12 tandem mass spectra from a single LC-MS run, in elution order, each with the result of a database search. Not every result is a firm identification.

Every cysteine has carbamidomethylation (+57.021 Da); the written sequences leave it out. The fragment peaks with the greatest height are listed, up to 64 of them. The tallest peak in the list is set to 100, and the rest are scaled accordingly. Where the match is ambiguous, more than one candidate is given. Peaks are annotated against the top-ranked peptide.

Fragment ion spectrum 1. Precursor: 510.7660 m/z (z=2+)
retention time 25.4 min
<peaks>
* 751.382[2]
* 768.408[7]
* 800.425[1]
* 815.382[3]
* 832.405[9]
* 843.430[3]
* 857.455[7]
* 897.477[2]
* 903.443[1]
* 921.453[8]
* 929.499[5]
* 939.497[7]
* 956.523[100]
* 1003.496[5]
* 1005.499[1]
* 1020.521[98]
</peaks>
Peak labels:
b7	832.405
b8	903.443
y8-CH4SO	800.425
b7-CH4SO	768.408
b7-NH3	815.382
prec	1020.521
Candidate: RM(+15.99)ASRVDAV (confidence 0.75)

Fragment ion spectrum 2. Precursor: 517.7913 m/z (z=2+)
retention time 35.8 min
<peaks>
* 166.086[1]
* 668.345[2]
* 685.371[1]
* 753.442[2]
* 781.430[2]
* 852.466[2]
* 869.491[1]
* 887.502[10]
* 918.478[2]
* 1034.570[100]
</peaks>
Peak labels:
y1	166.086
b6	685.371
b8	869.491
y8-NH3	918.478
b6-NH3	668.345
b7-NH3	781.430
b8-NH3	852.466
prec	1034.570
Candidate: VGRSREIAF (confidence 0.90)

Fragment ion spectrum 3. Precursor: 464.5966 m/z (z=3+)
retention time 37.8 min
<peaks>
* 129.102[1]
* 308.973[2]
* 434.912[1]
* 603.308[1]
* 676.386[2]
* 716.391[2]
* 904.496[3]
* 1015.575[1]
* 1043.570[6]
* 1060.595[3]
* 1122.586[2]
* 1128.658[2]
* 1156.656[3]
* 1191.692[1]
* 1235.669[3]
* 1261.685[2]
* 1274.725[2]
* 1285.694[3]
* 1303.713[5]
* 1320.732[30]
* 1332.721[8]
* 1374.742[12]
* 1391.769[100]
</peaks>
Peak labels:
y5	603.308
y6	716.391
y9	1122.586
y10	1235.669
b5	676.386
b7	904.496
b8	1060.595
b8-NH3	1043.570
b9-NH3	1156.656
b10-NH3	1285.694
prec	1391.769
Candidate: RIYSRIDRLEA (confidence 0.90)

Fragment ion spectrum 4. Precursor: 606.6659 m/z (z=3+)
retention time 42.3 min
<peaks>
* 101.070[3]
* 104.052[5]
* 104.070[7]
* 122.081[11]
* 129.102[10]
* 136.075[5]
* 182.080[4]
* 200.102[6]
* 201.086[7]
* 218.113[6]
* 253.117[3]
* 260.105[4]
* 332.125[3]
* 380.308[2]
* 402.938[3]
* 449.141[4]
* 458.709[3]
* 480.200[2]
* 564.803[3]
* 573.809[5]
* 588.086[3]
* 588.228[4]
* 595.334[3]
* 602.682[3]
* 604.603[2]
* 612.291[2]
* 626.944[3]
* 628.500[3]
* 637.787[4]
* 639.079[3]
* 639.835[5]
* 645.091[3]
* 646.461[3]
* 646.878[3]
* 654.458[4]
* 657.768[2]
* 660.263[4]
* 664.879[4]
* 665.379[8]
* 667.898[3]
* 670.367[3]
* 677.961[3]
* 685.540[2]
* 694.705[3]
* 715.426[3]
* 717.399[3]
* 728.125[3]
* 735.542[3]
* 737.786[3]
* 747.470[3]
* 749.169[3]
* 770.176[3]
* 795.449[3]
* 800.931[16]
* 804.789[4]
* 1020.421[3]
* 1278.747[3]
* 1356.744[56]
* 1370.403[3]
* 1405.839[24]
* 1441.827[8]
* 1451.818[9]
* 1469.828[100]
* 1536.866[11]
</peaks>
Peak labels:
y2	218.113
b10 2+	573.809
b12	1356.744
b13	1469.828
b14 2+	800.931
y2-H2O	200.102
y2-NH3	201.086
y3-NH3	332.125
b10-H2O 2+	564.803
b12-NH3 2+	670.367
b13-H2O	1451.818
b14-CH4SO	1536.866
a13	1441.827
internal MQ	260.105
Q immonium	101.070
M immonium	104.052
Candidate: KPVSKMRM(+15.99)ATPLLMQA (confidence 0.50) or KPVSKM(+15.99)RMATPLLMQA (confidence 0.40)
The doubt is over which residue is modified.

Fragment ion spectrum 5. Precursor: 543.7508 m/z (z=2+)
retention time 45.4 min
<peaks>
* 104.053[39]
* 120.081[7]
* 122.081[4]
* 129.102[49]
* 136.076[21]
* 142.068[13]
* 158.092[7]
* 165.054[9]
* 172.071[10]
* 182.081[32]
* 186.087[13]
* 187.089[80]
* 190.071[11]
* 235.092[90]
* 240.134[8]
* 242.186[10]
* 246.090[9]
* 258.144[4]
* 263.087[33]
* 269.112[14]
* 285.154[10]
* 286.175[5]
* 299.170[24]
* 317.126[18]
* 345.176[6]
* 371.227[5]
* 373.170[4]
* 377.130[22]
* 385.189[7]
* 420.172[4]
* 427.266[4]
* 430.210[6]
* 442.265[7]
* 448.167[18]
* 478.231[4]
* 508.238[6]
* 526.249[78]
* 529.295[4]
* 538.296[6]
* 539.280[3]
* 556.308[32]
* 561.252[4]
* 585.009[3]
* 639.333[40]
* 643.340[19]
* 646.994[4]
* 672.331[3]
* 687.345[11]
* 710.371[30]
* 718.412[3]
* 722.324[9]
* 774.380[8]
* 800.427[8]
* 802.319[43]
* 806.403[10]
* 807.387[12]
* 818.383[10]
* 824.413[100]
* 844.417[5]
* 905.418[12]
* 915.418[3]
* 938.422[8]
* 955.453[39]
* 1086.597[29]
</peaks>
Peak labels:
y1	182.081
y2	269.112
y4	526.249
y5	639.333
y6	710.371
y7	824.413
y8	955.453
y8 2+	478.231
b2	263.087
b3	377.130
b4	448.167
b5	561.252
b6 2+	345.176
b7	818.383
b8	905.418
y4-H2O	508.238
y7-H2O	806.403
y7-NH3	807.387
y8-NH3	938.422
a2	235.092
a4	420.172
internal NA-CO	158.092
internal NA	186.087
internal KE-H2O	240.134
internal IK	242.186
internal MN	246.090
internal KE	258.144
internal NAI	299.170
internal MNA	317.126
internal IKE	371.227
internal NAIK	427.266
internal MNAI	430.210
internal AIKE	442.265
M immonium	104.053
Y immonium	136.076
Candidate: MMNAIKESY (confidence 0.99)

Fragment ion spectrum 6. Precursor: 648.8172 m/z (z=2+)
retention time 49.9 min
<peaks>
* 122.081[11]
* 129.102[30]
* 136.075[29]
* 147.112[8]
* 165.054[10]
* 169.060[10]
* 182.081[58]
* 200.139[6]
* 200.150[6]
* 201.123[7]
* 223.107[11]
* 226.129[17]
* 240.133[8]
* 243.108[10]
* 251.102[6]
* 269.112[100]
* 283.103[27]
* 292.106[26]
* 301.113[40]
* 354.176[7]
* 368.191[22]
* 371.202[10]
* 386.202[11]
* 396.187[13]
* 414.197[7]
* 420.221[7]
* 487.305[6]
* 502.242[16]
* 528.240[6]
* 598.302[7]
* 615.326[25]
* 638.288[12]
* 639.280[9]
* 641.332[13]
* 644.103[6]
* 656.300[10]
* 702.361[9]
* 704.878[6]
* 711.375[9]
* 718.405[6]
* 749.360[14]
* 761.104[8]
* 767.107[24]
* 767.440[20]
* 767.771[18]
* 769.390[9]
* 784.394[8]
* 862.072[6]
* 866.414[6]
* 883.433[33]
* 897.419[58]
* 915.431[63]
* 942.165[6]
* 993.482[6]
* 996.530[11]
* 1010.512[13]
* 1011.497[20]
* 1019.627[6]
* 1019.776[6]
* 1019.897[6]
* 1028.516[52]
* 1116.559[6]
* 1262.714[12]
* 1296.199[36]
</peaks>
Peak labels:
y1	182.081
y2	269.112
y5	641.332
y6	769.390
y7	883.433
b3	301.113
b4	414.197
b5	528.240
b6	656.300
b7	784.394
b8	915.431
b9	1028.516
y2-H2O	251.102
b2-H2O	169.060
b3-H2O	283.103
b4-H2O	396.187
b6-H2O	638.288
b8-H2O	897.419
b9-H2O	1010.512
b9-NH3	1011.497
a4	386.202
internal IS	201.123
internal NQ	243.108
internal NQK	371.202
internal NQKM	502.242
Y immonium	136.075
Candidate: EGNINQKMISY (confidence 0.99)

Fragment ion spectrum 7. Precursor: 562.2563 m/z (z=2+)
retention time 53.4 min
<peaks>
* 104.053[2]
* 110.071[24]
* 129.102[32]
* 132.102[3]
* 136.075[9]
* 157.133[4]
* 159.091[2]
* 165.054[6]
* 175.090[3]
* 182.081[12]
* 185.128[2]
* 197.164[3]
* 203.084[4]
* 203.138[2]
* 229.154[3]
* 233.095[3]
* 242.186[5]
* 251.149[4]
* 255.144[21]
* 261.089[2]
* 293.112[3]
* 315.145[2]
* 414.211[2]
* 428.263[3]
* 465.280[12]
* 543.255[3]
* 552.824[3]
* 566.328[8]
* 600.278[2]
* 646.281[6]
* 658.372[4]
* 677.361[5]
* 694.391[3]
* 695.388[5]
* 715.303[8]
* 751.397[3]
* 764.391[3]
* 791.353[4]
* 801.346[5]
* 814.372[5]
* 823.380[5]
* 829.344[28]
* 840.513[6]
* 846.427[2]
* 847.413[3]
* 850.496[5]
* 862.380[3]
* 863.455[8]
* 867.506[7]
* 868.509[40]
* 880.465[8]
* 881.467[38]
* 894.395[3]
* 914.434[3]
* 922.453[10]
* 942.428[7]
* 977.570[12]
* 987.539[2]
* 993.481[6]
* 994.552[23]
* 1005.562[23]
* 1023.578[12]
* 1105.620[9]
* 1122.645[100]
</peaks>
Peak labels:
y1	182.081
b2	251.149
b3	414.211
b4	543.255
b5	600.278
b6	715.303
b7	829.344
b8	942.428
a7	801.346
a8	914.434
H immonium	110.071
Y immonium	136.075
Candidate: HLYEGDNLY (confidence 0.99)
Probably mixed in: KLWQTPLHV [z=2] - b2 242.186, y2 255.144, b3 428.263, y4 465.280, y5 566.328, b7 867.506, y7 880.465

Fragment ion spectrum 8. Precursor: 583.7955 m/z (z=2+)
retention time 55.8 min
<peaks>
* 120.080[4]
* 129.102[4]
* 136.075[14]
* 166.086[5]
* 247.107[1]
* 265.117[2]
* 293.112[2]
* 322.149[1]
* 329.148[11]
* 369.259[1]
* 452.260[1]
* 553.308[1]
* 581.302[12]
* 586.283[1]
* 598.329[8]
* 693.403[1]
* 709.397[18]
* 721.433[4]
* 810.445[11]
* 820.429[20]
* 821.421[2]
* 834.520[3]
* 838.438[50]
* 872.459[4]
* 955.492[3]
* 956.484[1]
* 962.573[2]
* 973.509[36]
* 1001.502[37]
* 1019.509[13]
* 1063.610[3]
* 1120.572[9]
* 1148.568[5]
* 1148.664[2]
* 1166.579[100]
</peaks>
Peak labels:
y1	166.086
y2	329.148
y4	586.283
b4	452.260
b5	581.302
b6	709.397
b7	838.438
b8	1001.502
b3-NH3	322.149
b7-H2O	820.429
a5	553.308
a7	810.445
a8	973.509
prec	1166.579
internal EY-CO	265.117
internal EY	293.112
F immonium	120.080
Y immonium	136.075
Candidate: (-17.03)-QARLEKEYF (confidence 0.99)

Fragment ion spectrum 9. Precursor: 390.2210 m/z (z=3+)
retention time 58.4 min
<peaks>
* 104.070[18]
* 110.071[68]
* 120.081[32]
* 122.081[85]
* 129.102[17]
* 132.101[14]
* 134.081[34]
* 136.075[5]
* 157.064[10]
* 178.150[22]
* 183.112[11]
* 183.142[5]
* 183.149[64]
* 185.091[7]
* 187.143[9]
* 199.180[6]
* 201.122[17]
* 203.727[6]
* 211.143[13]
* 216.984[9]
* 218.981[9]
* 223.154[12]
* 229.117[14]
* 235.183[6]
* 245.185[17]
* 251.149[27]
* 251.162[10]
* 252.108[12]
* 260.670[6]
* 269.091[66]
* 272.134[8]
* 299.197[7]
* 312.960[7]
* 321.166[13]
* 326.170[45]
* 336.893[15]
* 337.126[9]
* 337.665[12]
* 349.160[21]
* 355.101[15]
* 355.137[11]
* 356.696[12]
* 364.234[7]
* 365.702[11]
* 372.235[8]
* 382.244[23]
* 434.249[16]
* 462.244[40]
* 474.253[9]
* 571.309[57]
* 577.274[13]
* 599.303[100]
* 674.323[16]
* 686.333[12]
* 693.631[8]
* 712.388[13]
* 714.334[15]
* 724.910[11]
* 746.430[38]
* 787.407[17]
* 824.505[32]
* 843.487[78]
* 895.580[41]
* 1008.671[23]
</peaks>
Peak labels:
y1	132.101
y2	245.185
y3	382.244
y7	746.430
y8	843.487
b2	211.143
b3	326.170
b7	674.323
b7 2+	337.665
b8	787.407
y3-H2O	364.234
a2	183.149
internal GGH	252.108
internal PGGH	349.160
internal PGGHL	462.244
internal PGGHLH	599.303
H immonium	110.071
Candidate: PLDPGGHLHLL (confidence 0.99)

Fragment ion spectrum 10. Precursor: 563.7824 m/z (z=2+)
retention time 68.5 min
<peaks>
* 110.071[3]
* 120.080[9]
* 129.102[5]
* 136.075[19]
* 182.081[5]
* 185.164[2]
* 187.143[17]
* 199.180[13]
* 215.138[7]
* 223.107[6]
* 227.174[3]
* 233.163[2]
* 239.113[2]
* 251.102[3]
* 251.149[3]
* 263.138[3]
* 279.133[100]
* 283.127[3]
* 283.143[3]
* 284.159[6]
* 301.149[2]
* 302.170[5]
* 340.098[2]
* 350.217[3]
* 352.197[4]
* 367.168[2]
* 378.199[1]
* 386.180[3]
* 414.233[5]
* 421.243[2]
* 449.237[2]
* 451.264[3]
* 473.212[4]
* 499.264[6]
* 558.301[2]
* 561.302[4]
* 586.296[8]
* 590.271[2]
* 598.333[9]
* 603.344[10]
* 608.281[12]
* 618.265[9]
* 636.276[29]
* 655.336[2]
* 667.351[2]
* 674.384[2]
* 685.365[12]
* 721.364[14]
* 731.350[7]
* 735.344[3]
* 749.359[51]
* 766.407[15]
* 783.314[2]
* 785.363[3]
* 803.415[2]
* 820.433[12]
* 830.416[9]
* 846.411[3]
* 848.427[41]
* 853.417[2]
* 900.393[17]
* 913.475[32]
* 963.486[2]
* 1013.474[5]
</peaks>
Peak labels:
y1	182.081
y2	279.133
y3	378.199
y8	963.486
b2	251.102
b5	636.276
b6	749.359
b7	848.427
b5-H2O	618.265
b6-H2O	731.350
b7-H2O	830.416
a2	223.107
a5	608.281
a6	721.364
a7	820.433
internal TH	239.113
internal HI	251.149
internal HIV	350.217
internal THI	352.197
internal FTH	386.180
internal THIV	451.264
internal SFTH	473.212
internal FTHI	499.264
H immonium	110.071
F immonium	120.080
Y immonium	136.075
Candidate: YSFTHIVPY (confidence 0.98)

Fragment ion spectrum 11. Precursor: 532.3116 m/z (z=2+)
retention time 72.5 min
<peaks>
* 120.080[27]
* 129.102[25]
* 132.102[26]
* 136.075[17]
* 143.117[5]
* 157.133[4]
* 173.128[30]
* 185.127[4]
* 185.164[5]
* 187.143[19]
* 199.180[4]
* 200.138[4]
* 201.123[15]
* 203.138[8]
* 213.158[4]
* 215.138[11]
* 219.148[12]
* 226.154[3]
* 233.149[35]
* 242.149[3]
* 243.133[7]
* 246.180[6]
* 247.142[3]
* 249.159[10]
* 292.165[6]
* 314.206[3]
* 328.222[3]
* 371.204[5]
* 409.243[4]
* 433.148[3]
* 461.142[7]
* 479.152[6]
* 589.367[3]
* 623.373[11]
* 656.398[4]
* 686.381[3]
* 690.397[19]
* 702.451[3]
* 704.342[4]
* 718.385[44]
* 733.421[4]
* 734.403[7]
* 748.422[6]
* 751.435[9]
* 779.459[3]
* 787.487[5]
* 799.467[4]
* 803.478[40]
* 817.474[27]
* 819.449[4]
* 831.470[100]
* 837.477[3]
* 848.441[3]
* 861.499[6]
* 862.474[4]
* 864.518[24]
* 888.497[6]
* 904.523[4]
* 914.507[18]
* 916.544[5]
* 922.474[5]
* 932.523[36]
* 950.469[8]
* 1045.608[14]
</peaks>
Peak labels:
y1	132.102
y2	233.149
y6	702.451
y7	817.474
y7 2+	409.243
y8	916.544
b2	247.142
b6	718.385
b7	831.470
b8	932.523
y2-H2O	215.138
y3-H2O	328.222
y7-H2O	799.467
b8-H2O	914.507
a2	219.148
a7	803.478
a8	904.523
internal VDR	371.204
F immonium	120.080
Candidate: FVDRSLLTL (confidence 0.99)
Probably mixed in: SLLQTLYKV [z=2] - b2 201.123, y2 246.180, b3 314.206, y5 623.373, b6 656.398, y6 751.435, y7 864.518

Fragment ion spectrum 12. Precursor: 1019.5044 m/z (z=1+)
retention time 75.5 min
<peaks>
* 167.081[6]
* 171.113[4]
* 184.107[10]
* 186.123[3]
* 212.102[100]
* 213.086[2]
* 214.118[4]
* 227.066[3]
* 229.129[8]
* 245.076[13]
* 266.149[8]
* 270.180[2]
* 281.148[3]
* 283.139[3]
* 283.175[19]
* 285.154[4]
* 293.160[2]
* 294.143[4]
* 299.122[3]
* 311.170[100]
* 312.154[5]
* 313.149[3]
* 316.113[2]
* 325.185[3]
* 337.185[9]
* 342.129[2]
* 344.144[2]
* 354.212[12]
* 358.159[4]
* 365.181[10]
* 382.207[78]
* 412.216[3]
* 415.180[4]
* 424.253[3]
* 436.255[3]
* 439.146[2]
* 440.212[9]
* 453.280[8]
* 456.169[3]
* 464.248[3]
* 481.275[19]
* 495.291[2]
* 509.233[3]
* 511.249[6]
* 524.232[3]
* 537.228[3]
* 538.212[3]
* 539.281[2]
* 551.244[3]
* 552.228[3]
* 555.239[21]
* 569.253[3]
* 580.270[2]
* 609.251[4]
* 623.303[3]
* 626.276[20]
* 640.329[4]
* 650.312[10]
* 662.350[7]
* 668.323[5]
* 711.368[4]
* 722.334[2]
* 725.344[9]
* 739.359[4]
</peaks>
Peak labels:
y2	281.148
y6	662.350
b2	245.076
b3	358.159
b5	569.253
b6	668.323
b7	739.359
b5-H2O	551.244
b5-NH3	552.228
b6-H2O	650.312
b7-NH3	722.334
a6	640.329
a7	711.368
Candidate: EDIPNVAVY (confidence 0.90)

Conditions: The sample: organism: Homo sapiens infected with Mycobacterium bovis BCG; strain: THP-1; material: macrophage-like cells (PMA-differentiated); treatment: infection with BCG-GFP; extract: HLA class I-bound peptides (W6/32 immunoprecipitation); fraction: pooled odd HPLC fractions. Digestion: none; peptides measured without protease treatment. Instrument for these spectra: Orbitrap Fusion Lumos.